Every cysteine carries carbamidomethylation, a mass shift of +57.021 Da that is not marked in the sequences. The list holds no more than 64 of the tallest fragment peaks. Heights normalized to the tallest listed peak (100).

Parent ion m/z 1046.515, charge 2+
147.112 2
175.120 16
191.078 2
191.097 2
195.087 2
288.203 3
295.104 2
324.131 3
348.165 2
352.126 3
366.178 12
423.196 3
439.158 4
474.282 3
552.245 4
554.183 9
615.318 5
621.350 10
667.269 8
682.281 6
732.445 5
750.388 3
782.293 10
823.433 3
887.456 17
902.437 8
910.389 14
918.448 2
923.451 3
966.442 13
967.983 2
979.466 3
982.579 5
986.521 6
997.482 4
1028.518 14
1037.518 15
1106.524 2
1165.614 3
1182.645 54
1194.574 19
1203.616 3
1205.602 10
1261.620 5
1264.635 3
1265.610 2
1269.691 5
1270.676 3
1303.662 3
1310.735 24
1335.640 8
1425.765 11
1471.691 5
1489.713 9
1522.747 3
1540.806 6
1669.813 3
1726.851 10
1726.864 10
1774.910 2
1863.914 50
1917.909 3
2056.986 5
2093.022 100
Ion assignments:
  1182.645 y9
  1863.914 y15
  1310.735 y10
  887.456 y6
  175.120 y1
  1037.518 precursor-H2O++
  910.389 b8
  366.178 b3
  1425.765 y11
  782.293 b7
  621.350 y4
  1726.851 y14
  667.269 b6
  986.521 y7
  1540.806 y12
  1471.691 b13
  439.158 internal-HGED
  552.245 b5
  288.203 y2
  423.196 b4
  474.282 y3
  324.131 internal-EHG
  923.451 y15-H2O++
  750.388 y5
  1917.909 b16
  1669.813 y13
  1165.614 y9-NH3
  195.087 internal-HG
  1106.524 b10
  348.165 b3-H2O
Proposed peptide: VEHGEDDKPVVHEFWLR
Est. probability: 99%
Lower-ranked matches: none in contention
Chemical formula: C95H138N26O28
Intensity explained: 53%
Protein: Putative restriction endonuclease domain-containing protein (SRIMR7_21880, A0ABY3Z3B2)
Species: Streptomyces rimosus
Stretches of unproven order: V1-E2, P9-V10

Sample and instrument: Biological source: Streptomyces rimosus subsp. rimosus. Glass-bead lysis in ammonium bicarbonate, trifluoroethanol, DTT/iodoacetamide, trypsin digestion, SepPak cleanup; nanoLC C18 67 min gradient on Q Exactive Plus, data-dependent top 10 HCD; MaxQuant label-free quantification. Experimental condition: material: cells. The enzyme used for digestion was trypsin. Charge deconvolution was applied to those fragments whose charge was readable.